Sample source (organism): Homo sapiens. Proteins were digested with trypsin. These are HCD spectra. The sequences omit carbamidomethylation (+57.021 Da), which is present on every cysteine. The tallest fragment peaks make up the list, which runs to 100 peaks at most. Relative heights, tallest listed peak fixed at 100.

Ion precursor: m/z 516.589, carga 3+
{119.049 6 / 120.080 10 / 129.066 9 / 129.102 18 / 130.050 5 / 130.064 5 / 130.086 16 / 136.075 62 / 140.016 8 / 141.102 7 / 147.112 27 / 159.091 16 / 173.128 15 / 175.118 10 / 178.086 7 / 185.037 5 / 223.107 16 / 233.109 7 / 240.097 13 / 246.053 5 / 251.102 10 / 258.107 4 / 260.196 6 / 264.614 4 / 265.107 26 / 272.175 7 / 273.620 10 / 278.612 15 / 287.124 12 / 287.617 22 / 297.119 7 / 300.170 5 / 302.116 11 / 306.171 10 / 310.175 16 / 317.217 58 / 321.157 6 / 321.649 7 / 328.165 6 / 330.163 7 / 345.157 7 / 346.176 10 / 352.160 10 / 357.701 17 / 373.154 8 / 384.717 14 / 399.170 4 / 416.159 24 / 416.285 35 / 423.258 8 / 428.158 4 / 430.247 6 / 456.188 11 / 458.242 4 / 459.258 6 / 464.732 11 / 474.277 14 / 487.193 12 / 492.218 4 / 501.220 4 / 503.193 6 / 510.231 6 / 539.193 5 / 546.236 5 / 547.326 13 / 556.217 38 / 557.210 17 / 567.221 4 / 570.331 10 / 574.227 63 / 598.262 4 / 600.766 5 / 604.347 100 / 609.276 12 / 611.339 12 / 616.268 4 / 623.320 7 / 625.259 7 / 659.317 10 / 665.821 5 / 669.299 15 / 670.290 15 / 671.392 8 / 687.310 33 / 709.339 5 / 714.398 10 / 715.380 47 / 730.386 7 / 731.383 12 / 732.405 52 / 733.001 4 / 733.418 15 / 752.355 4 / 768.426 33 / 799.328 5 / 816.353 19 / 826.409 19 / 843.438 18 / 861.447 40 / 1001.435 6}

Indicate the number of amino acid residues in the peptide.
A total of 15 residues.

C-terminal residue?
Lysine, written K.

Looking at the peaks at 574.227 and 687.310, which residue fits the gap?
It works out to 113.083, which fits leucine or isoleucine (L/I) (residue mass 113.084).

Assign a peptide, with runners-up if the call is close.
APGM[Oxidation]NSLEQGMVGLK, high, 90%; PAGM[Oxidation]NSLEQGMVGLK, very low, 5%

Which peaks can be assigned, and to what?
604.35 -> y6, 574.23 -> b6, 317.22 -> y3, 732.41 -> y7, 715.38 -> y7-17, 861.45 -> y8, 556.22 -> b6-18, 416.29 -> y4, 687.31 -> b7, 147.11 -> y1, 416.16 -> int PGM[Oxidation]N, 816.35 -> b8, 129.10 -> y1-18, 843.44 -> y8-18, 130.09 -> y1-17, 669.30 -> b7-18, 670.29 -> b7-17, 240.10 -> int EQ-18, 547.33 -> y5, 487.19 -> b5, 302.12 -> int PGM[Oxidation], 659.32 -> a7, 373.15 -> b4, 345.16 -> a4, 141.10 -> a2, 330.16 -> int SLE, 510.23 -> b6-64, 1001.44 -> b10, 260.20 -> y2, 503.19 -> int PGM[Oxidation]NS, 799.33 -> b8-17, 546.24 -> a6, 258.11 -> int EQ, 752.36 -> b8-64

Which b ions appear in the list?
b4, b5, b6, b7, b8 and b10.

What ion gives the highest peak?
m/z 604.347 corresponds to y6, i.e. the last 6 residues (GMVGLK), charge 1+.